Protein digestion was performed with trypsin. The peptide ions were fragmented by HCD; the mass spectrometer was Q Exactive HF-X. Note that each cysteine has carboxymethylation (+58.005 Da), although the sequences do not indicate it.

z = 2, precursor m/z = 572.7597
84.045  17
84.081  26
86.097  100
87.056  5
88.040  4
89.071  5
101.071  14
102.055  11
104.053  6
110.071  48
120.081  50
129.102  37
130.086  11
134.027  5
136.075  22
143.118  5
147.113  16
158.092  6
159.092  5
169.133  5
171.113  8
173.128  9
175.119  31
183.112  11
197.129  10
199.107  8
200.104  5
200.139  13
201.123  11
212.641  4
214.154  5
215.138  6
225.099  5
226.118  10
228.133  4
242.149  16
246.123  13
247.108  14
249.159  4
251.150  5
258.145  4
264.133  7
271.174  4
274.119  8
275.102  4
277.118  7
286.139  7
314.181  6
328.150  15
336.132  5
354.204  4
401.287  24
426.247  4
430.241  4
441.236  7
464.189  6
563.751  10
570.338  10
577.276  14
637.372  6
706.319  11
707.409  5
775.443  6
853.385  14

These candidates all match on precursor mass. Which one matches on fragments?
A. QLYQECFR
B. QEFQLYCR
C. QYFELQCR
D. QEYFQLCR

Answer: C (QYFELQCR). Matching the b and y ions to the spectrum gives 2 for A, 2 for B, 6 for C and 3 for D.

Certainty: 99%
Assignments: 86.097 L/I immonium; 120.081 F immonium; 175.119 y(1)+; 136.075 Y immonium; 84.045 E-H2O immonium; 577.276 y(4)+; 101.071 a(1)+; 853.385 y(6)+; 706.319 y(5)+; 102.055 E immonium; 563.751 precursor-H2O++; 274.119 b(2)-H2O+; 264.133 a(2)+; 464.189 y(3)+; 158.092 y(1)-NH3+; 336.132 y(2)+; 275.102 b(2)-NH3+